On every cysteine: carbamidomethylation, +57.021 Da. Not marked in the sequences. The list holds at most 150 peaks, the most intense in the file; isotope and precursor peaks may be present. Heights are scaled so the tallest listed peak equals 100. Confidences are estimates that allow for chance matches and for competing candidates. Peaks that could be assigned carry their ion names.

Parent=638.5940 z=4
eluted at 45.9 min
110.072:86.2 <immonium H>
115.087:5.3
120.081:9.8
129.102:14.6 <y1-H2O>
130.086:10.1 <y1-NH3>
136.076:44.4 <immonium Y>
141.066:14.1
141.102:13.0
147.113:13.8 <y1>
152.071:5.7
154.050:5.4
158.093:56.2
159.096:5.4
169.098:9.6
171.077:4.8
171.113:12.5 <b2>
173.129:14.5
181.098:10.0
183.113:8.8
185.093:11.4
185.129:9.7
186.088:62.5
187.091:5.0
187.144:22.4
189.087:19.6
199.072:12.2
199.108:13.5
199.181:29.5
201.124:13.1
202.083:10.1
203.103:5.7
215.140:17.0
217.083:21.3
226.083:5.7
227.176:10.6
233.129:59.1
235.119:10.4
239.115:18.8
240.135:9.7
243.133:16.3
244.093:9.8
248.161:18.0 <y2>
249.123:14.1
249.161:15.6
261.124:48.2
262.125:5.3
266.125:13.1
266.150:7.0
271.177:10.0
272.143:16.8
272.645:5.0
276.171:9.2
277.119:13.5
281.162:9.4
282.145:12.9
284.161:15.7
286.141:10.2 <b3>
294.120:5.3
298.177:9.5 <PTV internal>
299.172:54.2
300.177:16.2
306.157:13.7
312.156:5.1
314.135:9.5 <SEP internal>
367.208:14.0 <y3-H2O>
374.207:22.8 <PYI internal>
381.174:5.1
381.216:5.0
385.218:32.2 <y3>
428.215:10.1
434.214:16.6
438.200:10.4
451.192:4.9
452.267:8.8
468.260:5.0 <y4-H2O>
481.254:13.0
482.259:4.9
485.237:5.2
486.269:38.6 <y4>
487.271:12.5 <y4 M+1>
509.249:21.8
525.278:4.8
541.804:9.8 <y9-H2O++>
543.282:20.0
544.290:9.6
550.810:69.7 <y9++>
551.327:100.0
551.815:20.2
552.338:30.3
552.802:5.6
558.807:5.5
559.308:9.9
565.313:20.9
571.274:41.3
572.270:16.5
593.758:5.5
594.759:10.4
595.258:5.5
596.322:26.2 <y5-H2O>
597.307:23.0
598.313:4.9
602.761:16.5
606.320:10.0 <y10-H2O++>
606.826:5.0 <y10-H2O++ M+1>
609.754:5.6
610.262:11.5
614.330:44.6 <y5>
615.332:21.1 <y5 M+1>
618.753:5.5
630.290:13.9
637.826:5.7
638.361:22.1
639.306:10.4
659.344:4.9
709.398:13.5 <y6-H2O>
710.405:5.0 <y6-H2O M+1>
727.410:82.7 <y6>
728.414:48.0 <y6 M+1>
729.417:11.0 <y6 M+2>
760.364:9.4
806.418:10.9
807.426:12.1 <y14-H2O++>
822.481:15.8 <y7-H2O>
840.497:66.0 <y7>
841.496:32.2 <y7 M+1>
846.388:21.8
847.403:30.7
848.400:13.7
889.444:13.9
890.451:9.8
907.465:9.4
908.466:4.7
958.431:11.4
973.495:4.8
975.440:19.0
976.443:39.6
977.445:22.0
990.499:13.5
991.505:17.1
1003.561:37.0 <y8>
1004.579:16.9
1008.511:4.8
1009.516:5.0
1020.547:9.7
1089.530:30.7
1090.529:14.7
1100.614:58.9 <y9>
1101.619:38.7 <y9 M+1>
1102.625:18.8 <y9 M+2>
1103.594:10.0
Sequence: LGN(deam)SLHPTVTTISEPYIIQTHTK
P(correct): 0.60
Competing matches: LGNSLHPTVTTISEPYIIQTHTK isolated at M+1, probability 0.40
The 1 Da shift has two readings: isotope or deamidation.
From protein: Leucine-rich repeat-containing protein 4 (LRRC4, Q9HBW1); Position in protein: 623-645; Taxon: Homo sapiens

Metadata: Biological source: Homo sapiens. Fragmentation was done with HCD.